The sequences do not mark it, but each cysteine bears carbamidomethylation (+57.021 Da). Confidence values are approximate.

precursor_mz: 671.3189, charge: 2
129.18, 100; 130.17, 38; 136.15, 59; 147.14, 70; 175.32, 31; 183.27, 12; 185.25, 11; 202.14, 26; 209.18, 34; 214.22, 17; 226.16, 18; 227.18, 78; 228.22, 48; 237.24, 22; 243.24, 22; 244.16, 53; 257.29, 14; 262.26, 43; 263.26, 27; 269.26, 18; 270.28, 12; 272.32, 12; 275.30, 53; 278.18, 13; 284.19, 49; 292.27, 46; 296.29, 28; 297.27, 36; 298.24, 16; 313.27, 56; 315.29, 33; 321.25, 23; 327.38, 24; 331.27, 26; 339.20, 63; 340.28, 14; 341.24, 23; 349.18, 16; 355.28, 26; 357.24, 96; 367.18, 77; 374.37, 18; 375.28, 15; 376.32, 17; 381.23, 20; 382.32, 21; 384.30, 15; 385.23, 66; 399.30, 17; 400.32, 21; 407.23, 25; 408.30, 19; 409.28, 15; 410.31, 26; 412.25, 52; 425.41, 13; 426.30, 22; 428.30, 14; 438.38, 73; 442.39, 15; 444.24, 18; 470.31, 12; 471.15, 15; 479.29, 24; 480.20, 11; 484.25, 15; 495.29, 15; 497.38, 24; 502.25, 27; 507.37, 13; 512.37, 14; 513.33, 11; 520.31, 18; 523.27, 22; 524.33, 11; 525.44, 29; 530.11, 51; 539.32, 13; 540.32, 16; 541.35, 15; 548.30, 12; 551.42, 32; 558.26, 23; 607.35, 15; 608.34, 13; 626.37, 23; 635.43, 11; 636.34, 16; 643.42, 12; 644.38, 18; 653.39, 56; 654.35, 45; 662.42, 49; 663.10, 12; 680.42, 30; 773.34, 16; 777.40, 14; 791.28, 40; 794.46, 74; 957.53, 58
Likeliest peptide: EN(-nh3)GTYNEIYKK
Probability: 70%
Fragment assignments: y1-H2O at 129.18, Imm-Y at 136.15, y1 at 147.14, b2-H2O at 209.18, b2 at 227.18, y2-H2O at 257.29, y2 at 275.30, b3 at 284.19, a4 at 357.24, b4-H2O at 367.18, b4 at 385.23, y3 at 438.38, y7++ at 479.29, y8++ at 530.11, b5 at 548.30, y4 at 551.42, p-H2O++ at 662.42, y5 at 680.42, b7-H2O at 773.34, b7 at 791.28, y6 at 794.46, y7 at 957.53

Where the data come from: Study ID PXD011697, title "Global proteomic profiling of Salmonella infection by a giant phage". Sample conditions: organism: Salmonella enterica serovar Typhimurium; material: cells; medium: M9CA medium with glucose. Proteins were digested with trypsin. MS/MS acquired on Orbitrap Fusion Lumos. The fragment scans are low resolution (about ±0.5 m/z).